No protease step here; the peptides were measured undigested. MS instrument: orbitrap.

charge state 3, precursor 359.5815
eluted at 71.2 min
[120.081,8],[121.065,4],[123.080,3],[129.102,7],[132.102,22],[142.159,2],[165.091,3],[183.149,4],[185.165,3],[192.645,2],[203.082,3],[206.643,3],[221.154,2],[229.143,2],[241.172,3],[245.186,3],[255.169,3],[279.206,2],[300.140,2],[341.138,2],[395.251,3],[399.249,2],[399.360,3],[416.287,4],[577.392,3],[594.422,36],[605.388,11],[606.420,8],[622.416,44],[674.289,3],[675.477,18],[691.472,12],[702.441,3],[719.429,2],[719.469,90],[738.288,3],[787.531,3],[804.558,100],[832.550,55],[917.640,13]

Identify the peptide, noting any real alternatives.
#1 RRVPLPLLL 99%

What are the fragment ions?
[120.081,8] ?,[121.065,4] ?,[123.080,3] ?,[129.102,7] ?,[132.102,22] y(1)+,[142.159,2] ?,[165.091,3] ?,[183.149,4] ?,[185.165,3] ?,[192.645,2] ?,[203.082,3] ?,[206.643,3] b(3)++,[221.154,2] ?,[229.143,2] ?,[241.172,3] ?,[245.186,3] y(2)+,[255.169,3] b(4)++,[279.206,2] ?,[300.140,2] ?,[341.138,2] ?,[395.251,3] b(3)-NH3+,[399.249,2] ?,[399.360,3] ?,[416.287,4] ?,[577.392,3] ?,[594.422,36] a(5)+,[605.388,11] b(5)-NH3+,[606.420,8] ?,[622.416,44] b(5)+,[674.289,3] ?,[675.477,18] ?,[691.472,12] a(6)+,[702.441,3] b(6)-NH3+,[719.429,2] ?,[719.469,90] b(6)+,[738.288,3] ?,[787.531,3] ?,[804.558,100] a(7)+,[832.550,55] b(7)+,[917.640,13] ?

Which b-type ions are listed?
b3, b4, b5, b6 and b7.

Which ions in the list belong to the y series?
y1 and y2.

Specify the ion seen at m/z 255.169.
m/z 255.169 corresponds to b(4)++, i.e. the first 4 residues (RRVP), charge 2+.